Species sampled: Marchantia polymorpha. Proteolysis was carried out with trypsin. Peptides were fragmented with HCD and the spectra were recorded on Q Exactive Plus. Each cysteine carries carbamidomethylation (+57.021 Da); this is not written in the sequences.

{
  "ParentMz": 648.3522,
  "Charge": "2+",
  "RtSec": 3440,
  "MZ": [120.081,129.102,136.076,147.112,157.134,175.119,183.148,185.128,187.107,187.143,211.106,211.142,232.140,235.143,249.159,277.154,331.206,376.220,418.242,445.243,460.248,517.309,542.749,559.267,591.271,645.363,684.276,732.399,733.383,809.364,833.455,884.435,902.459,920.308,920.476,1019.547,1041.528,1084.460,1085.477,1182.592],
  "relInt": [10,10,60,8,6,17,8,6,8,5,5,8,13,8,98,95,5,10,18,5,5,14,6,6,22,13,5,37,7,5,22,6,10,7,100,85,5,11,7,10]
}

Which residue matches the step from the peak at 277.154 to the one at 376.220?
The gap is 99.066, which matches valine (V), residue mass 99.068.

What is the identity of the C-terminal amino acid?
R (arginine).

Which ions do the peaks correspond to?
136.076 [Y immonium]; 175.119 [y1]; 187.107 [int(VS)]; 232.140 [y2]; 249.159 [a2]; 277.154 [b2]; 331.206 [y3]; 376.220 [b3]; 418.242 [y4]; 445.243 [b4-H2O]; 517.309 [y5]; 645.363 [y6]; 732.399 [y7]; 833.455 [y8]; 902.459 [y9-H2O]; 920.476 [y9]; 1019.547 [y10]

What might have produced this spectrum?
LYVSTSQVSVGR, 0.99